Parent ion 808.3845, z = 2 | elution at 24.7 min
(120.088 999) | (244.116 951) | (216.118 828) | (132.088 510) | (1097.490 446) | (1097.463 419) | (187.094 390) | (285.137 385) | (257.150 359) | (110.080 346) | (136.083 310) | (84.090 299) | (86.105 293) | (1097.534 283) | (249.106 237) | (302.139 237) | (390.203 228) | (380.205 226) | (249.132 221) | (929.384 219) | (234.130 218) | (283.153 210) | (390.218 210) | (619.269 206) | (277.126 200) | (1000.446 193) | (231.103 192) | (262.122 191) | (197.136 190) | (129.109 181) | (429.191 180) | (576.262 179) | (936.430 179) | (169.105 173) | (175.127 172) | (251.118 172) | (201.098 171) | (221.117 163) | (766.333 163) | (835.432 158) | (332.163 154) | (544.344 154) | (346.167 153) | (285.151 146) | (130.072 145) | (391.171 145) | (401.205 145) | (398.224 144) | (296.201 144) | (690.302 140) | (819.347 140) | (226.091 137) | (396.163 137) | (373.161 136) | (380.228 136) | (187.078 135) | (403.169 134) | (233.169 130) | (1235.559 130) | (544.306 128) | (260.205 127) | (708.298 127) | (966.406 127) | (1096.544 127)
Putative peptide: GWFENFYQHFLK (99%)
Modifications: none | Chemical formula: C81H102N18O18 | Mass error: -4.6 ppm | Intensity explained: 19% | Bond coverage: 6 of 11 | Measured neutral mass: 1614.754 Da | Order not fixed by the main ion series: G1-W2, N5-F6, Y7-Q8, H9-F10, L11-K12
Assigned peaks:
(120.088 999) "unassigned" | (244.116 951) "b(2)+" | (216.118 828) "a(2)+" | (132.088 510) "unassigned" | (1097.490 446) "unassigned" | (1097.463 419) "unassigned" | (187.094 390) "unassigned" | (285.137 385) "unassigned" | (257.150 359) "unassigned" | (110.080 346) "unassigned" | (136.083 310) "unassigned" | (84.090 299) "unassigned" | (86.105 293) "unassigned" | (1097.534 283) "unassigned" | (249.106 237) "unassigned" | (302.139 237) "unassigned" | (390.203 228) "unassigned" | (380.205 226) "unassigned" | (249.132 221) "unassigned" | (929.384 219) "unassigned" | (234.130 218) "unassigned" | (283.153 210) "unassigned" | (390.218 210) "y(3)-NH3+" | (619.269 206) "unassigned" | (277.126 200) "unassigned" | (1000.446 193) "unassigned" | (231.103 192) "unassigned" | (262.122 191) "unassigned" | (197.136 190) "unassigned" | (129.109 181) "unassigned" | (429.191 180) "unassigned" | (576.262 179) "unassigned" | (936.430 179) "unassigned" | (169.105 173) "unassigned" | (175.127 172) "unassigned" | (251.118 172) "unassigned" | (201.098 171) "unassigned" | (221.117 163) "unassigned" | (766.333 163) "unassigned" | (835.432 158) "y(6)+" | (332.163 154) "unassigned" | (544.344 154) "unassigned" | (346.167 153) "unassigned" | (285.151 146) "unassigned" | (130.072 145) "unassigned" | (391.171 145) "b(3)+" | (401.205 145) "unassigned" | (398.224 144) "unassigned" | (296.201 144) "unassigned" | (690.302 140) "unassigned" | (819.347 140) "unassigned" | (226.091 137) "b(2)-H2O+" | (396.163 137) "unassigned" | (373.161 136) "b(3)-H2O+" | (380.228 136) "unassigned" | (187.078 135) "unassigned" | (403.169 134) "unassigned" | (233.169 130) "unassigned" | (1235.559 130) "unassigned" | (544.306 128) "y(4)+" | (260.205 127) "y(2)+" | (708.298 127) "unassigned" | (966.406 127) "unassigned" | (1096.544 127) "y(8)+"
Probable co-eluting peptide: LKEDAESYLGESVTEAVITVPAYFNDSQR, 4+, precursor 808.64. Ions: y(3)+ 390.203, y(5)+ 619.269, y(6)+ 766.333, b(8)+ 936.430, y(8)+ 1000.446, y(9)+ 1097.490, b(11)+ 1235.559

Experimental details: Sample details: organism: Helicobacter pylori. Proteolysis: trypsin.